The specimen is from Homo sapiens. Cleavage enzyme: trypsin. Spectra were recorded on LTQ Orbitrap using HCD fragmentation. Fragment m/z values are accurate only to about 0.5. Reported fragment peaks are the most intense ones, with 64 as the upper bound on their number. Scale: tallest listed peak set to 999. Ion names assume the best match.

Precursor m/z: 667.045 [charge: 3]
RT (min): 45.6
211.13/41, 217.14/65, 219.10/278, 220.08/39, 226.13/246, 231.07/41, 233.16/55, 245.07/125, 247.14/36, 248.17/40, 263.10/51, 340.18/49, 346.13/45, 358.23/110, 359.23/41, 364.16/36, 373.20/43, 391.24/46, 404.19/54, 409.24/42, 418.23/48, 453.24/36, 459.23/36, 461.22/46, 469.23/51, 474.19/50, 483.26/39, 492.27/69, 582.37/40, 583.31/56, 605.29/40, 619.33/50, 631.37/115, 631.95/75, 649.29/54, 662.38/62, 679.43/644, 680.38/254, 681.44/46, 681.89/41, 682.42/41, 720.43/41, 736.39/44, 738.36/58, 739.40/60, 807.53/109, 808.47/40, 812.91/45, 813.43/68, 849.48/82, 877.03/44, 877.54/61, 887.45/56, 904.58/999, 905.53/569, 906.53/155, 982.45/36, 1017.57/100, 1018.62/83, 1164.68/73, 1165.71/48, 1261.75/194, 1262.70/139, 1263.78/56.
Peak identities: 219.10 -> a2, 247.14 -> b2, 358.23 -> b3-NH3, 418.23 -> b7(2+), 469.23 -> y3, 582.37 -> y4, 619.33 -> b5-H2O, 631.37 -> y10(2+), 662.38 -> y5-NH3, 679.43 -> y5, 680.38 -> y5 13C, 681.89 -> y11(2+), 720.43 -> b6-H2O, 738.36 -> b6, 739.40 -> y12(2+), 807.53 -> y6, 808.47 -> y6 13C, 812.91 -> y13(2+), 877.03 -> y14(2+), 904.58 -> y7, 905.53 -> y7 13C, 982.45 -> b8, 1017.57 -> y8, 1164.68 -> y9, 1165.71 -> y9 13C, 1261.75 -> y10, 1262.70 -> y10 13C
Peptide: FVKFDTPFLPKPLFFR
Estimated confidence: 0.99
PTMs: none; Elemental formula: C103H147N21O20; Theoretical neutral mass: 1998.1131 Da; Bonds covered: 12 of 15; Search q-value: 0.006; Protein match: Ribosomal RNA processing protein 1 homolog B (RRP1B, Q14684); Position in protein: 642-657; Measured neutral mass: 1998.113 Da; Termini: one end was not made by the enzyme